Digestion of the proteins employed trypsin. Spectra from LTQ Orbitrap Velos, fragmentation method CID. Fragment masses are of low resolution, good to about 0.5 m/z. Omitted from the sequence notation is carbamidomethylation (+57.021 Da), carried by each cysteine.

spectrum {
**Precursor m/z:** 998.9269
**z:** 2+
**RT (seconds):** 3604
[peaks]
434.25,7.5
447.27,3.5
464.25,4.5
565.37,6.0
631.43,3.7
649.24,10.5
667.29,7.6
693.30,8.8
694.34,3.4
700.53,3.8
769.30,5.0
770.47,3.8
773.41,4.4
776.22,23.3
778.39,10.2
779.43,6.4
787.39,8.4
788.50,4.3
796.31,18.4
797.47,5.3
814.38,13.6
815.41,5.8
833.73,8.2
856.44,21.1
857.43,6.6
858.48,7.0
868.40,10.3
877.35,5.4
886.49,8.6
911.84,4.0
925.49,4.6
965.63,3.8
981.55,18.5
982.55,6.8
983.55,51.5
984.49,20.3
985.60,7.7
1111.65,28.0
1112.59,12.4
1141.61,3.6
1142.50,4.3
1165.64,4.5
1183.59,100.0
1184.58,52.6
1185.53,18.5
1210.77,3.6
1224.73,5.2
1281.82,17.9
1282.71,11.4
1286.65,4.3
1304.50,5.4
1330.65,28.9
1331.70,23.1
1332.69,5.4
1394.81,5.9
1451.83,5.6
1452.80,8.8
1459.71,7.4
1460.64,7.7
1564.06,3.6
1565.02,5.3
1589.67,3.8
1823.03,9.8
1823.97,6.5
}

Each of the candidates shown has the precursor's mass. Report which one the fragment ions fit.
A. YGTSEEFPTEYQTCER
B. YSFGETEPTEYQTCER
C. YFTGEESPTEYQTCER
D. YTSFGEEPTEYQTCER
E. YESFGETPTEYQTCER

A
Totals of matched b and y ions: 14 for A, 11 for B, 12 for C, 11 for D and 11 for E.

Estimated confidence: 90%
Interpreted peaks: 1183.59 [y9] | 1184.58 [y9 M+1] | 1330.65 [y10] | 1331.70 [y10 M+1] | 856.44 [y6] | 796.31 [b7-H2O] | 814.38 [b7] | 649.24 [b6-H2O] | 693.30 [y5] | 1460.64 [y11 M+1] | 667.29 [b6] | 1459.71 [y11] | 857.43 [y6 M+1] | 565.37 [y4] | 815.41 [b7 M+1] | 1304.50 [b11] | 797.47 [b7-H2O M+1] | 464.25 [y3] | 1165.64 [y9-H2O] | 1286.65 [b11-H2O] | 1141.61 [b10] | 447.27 [y3-NH3] | 694.34 [y5 M+1]